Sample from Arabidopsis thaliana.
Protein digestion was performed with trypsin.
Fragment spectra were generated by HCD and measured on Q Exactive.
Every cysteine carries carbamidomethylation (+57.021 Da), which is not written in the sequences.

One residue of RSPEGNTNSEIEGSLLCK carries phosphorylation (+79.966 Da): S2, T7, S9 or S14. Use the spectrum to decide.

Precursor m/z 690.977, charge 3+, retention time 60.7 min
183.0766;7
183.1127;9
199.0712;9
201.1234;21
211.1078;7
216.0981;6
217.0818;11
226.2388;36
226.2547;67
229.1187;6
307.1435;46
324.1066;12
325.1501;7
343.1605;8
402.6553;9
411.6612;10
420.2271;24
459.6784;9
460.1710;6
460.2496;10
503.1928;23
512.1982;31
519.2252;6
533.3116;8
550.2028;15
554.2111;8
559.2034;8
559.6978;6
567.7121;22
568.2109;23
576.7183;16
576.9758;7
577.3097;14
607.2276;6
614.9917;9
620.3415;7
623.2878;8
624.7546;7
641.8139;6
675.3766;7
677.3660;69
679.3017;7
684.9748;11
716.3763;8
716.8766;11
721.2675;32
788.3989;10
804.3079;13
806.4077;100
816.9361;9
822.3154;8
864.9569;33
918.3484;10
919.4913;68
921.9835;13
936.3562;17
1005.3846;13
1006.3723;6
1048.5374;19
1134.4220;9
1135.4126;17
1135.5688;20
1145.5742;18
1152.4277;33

Compatible with b2 at 324.1066, b4 at 550.2028 and b6 at 721.2675: S2. Not compatible: T7. The signal assigned to b6 at 721.2675, b8 at 936.3562 and y10 at 1135.5688 is compatible with S2 and not with S9. There is a fit between y6 at 677.3660, y7 at 806.4077 and y8 at 919.4913 and S2, and none between y6 at 677.3660, y7 at 806.4077 and y8 at 919.4913 and S14. The modification resides on S2; written in full, RS(+79.97)PEGNTNSEIEGSLLCK.

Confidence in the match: 99%
Annotation: 307.14 = y2 +CK, 420.23 = y3 +L, 533.31 = y4 +L, 620.34 = y5 +S, 677.37 = y6 +G, 806.41 = y7 +E, 919.49 = y8 +I, 460.25 = y8^2, 1048.54 = y9 +E, 1135.57 = y10 +S, 324.11 = b2 +RS(+79.97), 550.20 = b4 +PE, 607.23 = b5 +G, 721.27 = b6 +N, 822.32 = b7 +T, 411.66 = b7^2, 936.36 = b8 +N, 512.20 = b9^2 +S, 1152.43 = b10 +E, 576.72 = b10^2, 788.40 = y7-H2O, 623.29 = b6-H3PO4, 804.31 = b7-H2O, 402.66 = b7-H2O^2, 918.35 = b8-H2O, 459.68 = b8-H2O^2, 460.17 = b8-NH3^2, 1005.38 = b9-H2O, 503.19 = b9-H2O^2, 1134.42 = b10-H2O, 1135.41 = b10-NH3, 567.71 = b10-H2O^2, 568.21 = b10-NH3^2, 624.75 = b11-NH3^2, 684.97 = prec-H2O^3, 183.11 = SL-H2O internal, 199.07 = SE-H2O internal, 201.12 = SL internal, 216.10 = NT internal, 217.08 = SE internal